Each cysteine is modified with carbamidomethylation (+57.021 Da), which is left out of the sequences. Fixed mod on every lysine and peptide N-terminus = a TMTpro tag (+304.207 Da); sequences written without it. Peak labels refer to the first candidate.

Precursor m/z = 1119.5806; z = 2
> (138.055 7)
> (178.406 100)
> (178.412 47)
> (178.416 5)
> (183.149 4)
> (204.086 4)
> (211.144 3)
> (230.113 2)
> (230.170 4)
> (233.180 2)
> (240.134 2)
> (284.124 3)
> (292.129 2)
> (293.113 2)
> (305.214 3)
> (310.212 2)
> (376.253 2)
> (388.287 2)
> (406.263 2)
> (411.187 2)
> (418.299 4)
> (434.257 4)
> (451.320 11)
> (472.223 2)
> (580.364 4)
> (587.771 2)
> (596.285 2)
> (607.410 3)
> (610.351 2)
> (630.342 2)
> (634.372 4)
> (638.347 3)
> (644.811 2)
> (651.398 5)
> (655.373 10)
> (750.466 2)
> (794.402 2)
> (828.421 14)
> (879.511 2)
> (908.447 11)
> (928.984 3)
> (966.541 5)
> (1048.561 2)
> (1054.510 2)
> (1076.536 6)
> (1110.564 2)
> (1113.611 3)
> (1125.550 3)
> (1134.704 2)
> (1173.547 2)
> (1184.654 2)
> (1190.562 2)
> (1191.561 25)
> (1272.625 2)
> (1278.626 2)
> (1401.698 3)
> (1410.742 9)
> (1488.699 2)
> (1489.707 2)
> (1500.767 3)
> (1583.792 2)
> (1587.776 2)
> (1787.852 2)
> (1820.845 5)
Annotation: 451.32 = y1 +K, 580.36 = y2 +E, 651.40 = y3 +A, 750.47 = y4 +V, 879.51 = y5 +E, 966.54 = y6 +S, 1113.61 = y7 +F, 1184.65 = y8 +A, 1410.74 = y10 +PE, 434.26 = b1 +E, 638.35 = b3 +GF, 828.42 = b4 +W[+3.9949], 1054.51 = b6 +PE, 1125.55 = b7 +A, 1272.63 = b8 +F, 1488.70 = b10 +SE, 1587.78 = b11 +V, 1787.85 = b13 +AE, 634.37 = y3-NH3, 1583.79 = y11-NH3, 406.26 = a1, 610.35 = a3, 305.21 = cleaved tag, 1489.71 = b10 M+1
Call: EGFW[+3.9949]PEAFSEVAEK 90%
Modifications: oxidation to kynurenine on W4 | Theoretical neutral mass: 2237.1501 Da | Backbone bonds with an ion: 11 of 13 | Measured neutral mass: 2237.147 Da

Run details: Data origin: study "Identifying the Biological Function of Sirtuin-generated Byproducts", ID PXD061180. Sample source (organism): Homo sapiens. The sample: strain: HCT116; material: cell lysate; extract: soluble fraction after 48-58 °C heat gradient; multiplexed treatments: water control, O-acetyl-ADP-ribose, ADP-ribose, nicotinamide, NAD, AMP (1 mM each). Enzymatic digestion was performed using trypsin. Instrument = Orbitrap Fusion Lumos; fragmentation = HCD.